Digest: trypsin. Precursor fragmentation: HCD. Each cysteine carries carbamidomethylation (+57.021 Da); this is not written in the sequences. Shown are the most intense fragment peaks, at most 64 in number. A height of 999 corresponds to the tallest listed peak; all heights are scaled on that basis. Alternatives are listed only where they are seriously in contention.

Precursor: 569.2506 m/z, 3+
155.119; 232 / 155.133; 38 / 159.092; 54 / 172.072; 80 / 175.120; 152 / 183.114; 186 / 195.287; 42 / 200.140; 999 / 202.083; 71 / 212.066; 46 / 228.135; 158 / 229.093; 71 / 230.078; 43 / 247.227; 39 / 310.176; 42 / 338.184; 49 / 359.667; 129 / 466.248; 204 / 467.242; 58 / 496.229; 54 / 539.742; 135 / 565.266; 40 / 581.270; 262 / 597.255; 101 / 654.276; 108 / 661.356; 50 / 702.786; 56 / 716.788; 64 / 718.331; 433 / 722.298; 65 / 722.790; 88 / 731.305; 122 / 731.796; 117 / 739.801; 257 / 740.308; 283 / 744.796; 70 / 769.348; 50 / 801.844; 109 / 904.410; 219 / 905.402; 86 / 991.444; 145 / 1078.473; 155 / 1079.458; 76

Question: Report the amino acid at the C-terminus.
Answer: R, that is, arginine.

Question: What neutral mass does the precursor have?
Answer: Mass (neutral) 1704.730 Da, computed as (m/z − 1.00728) × 3.

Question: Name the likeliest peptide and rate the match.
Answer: NIGNNDSSWHDQYR
Estimated confidence: 99%

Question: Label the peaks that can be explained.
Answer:
- a2, 200.140
- y5, 718.331
- y4, 581.270
- y6, 904.410
- y3, 466.248
- b2, 228.135
- y8, 1078.473
- y1, 175.120
- y7, 991.444
- y8++, 539.742
- y5++, 359.667
- y10++, 654.276
- y9++, 597.255
- internal GN, 172.072
- internal NN, 229.093
- internal ND-CO, 202.083
- y11-NH3++, 702.786
- y7++, 496.229
- immonium W, 159.092
- y2, 338.184
- internal ND, 230.078

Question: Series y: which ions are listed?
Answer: y1, y2, y3, y4, y5, y6, y7, y8, y9 and y10.

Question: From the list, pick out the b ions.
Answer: b2.